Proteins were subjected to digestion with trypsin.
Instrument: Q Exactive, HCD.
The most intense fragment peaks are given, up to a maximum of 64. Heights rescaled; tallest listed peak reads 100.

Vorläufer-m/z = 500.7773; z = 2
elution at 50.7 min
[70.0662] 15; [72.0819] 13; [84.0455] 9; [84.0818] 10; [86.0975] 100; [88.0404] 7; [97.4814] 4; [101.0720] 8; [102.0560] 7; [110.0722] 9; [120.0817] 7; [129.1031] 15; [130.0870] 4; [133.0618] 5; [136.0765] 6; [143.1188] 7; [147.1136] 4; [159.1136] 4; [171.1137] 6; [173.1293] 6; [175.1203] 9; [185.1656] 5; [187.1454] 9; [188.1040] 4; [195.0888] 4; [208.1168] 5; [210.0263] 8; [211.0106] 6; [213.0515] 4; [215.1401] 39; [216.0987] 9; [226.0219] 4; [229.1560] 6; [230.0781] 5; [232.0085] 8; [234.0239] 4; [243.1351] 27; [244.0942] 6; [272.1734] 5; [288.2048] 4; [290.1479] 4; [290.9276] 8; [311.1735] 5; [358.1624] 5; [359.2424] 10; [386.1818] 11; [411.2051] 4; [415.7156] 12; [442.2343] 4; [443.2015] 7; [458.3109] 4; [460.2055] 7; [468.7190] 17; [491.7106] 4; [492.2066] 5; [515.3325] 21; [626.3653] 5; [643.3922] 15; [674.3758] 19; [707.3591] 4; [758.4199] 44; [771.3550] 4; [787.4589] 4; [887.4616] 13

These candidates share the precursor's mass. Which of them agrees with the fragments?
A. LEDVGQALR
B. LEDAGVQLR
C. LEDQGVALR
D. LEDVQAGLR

Answer: C
How many b and y ions does each candidate match? 8 for A, 8 for B, 10 for C and 7 for D.

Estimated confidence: 99%
Fragment matches:
  175.1203 y1
  288.2048 y2
  359.2424 y3
  458.3109 y4
  515.3325 y5
  643.3922 y6
  758.4199 y7
  887.4616 y8
  243.1351 b2
  358.1624 b3
  626.3653 y6-NH3
  215.1401 a2
  143.1188 int. VA-CO
  171.1137 int. VA
  216.0987 int. DQ-CO
  244.0942 int. DQ
  72.0819 imm(V)
  84.0455 imm(E-H2O)
  86.0975 imm(L/I)
  88.0404 imm(D)
  101.0720 imm(Q)
  102.0560 imm(E)